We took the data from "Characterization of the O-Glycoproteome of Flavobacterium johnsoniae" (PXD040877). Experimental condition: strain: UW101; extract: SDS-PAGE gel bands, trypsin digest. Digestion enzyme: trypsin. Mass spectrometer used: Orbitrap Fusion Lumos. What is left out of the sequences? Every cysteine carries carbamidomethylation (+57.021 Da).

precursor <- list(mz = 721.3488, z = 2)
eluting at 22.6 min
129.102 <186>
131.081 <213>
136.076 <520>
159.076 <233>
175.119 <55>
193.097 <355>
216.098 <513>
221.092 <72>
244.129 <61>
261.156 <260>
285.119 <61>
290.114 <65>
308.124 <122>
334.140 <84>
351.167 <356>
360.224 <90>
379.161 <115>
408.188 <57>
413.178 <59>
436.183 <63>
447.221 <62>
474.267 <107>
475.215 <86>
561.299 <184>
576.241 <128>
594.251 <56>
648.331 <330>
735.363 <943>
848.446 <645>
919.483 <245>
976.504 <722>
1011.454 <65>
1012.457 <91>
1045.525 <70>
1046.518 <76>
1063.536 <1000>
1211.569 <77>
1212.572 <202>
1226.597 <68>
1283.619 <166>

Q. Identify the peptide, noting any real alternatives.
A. SAGYSGAISSSNVNK
Match probability: 0.99

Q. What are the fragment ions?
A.
y1-H2O+: 129.102
a2+: 131.081
Imm-Y: 136.076
b2+: 159.076
GY-CO internal: 193.097
b3+: 216.098
GY internal: 221.092
y2-NH3+: 244.129
y2+: 261.156
GYS-H2O internal: 290.114
GYS internal: 308.124
a4+: 351.167
y3+: 360.224
b4+: 379.161
y4+: 474.267
y5+: 561.299
b7-H2O+: 576.241
b7+: 594.251
y6+: 648.331
y7+: 735.363
y8+: 848.446
y9+: 919.483
y10+: 976.504
y11-H2O+: 1045.525
y11-NH3+: 1046.518
y11+: 1063.536
y12+: 1226.597
y13+: 1283.619

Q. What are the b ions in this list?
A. b2, b3, b4 and b7.

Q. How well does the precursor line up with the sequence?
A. m/z (calc) = 721.3495; error = -1.0 ppm.

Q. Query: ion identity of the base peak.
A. The annotation at m/z 1063.536 is y11+, which stands for the last 11 residues (SGAISSSNVNK), charge 1+.